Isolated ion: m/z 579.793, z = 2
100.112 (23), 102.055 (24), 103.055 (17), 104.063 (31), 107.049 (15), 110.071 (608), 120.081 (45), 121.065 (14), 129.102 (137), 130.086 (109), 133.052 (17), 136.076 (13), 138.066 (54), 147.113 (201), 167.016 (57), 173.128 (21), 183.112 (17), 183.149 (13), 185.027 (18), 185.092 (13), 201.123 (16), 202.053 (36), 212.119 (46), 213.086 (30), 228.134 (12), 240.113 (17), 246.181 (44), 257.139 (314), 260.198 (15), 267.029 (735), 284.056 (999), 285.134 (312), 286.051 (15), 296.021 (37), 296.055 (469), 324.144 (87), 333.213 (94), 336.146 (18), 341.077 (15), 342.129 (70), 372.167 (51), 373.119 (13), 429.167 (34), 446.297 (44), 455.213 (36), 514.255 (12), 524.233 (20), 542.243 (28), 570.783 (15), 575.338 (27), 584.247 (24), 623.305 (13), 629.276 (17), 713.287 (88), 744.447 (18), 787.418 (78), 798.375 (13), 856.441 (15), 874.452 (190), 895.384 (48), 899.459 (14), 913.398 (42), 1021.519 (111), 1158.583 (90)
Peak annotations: immonium E (102.055) | immonium H (110.071) | immonium F (120.081) | y1-H2O (129.102) | y1-NH3 (130.086) | y1 (147.113) | LS-CO internal (173.128) | LS-H2O internal (183.112) | SP internal (185.092) | LS internal (201.123) | PD internal (213.086) | y2 (246.181) | a2 (257.139) | b2 (285.134) | y3 (333.213) | PDE internal (342.129) | b3 (372.167) | y4 (446.297) | PDEL internal (455.213) | PDELS internal (542.243) | p-H2O(2+) (570.783) | y5 (575.338) | b5 (584.247) | b6 (713.287) | y7 (787.418) | y8-H2O (856.441) | y8 (874.452) | b8 (913.398) | y9 (1021.519) | p (1158.583)
Leading candidate: HFSPDELSVK
Certainty: confident, 99%
Other contenders: none in contention
Mods: none; Calculated mass: 1157.5717 Da; Matched intensity: 49%; Bond coverage: 8 of 9; Protein's organism: Danio rerio

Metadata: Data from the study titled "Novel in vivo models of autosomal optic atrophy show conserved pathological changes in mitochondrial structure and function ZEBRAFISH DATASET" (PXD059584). Species sampled: Danio rerio. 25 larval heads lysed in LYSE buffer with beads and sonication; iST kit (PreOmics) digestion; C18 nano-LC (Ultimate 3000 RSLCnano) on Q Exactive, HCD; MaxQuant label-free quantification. Recorded for this sample: material: larval heads. The protease here was trypsin. Acquired on Q Exactive. Multiply charged fragments may be listed at their singly charged m/z, since the data were charge-deconvoluted.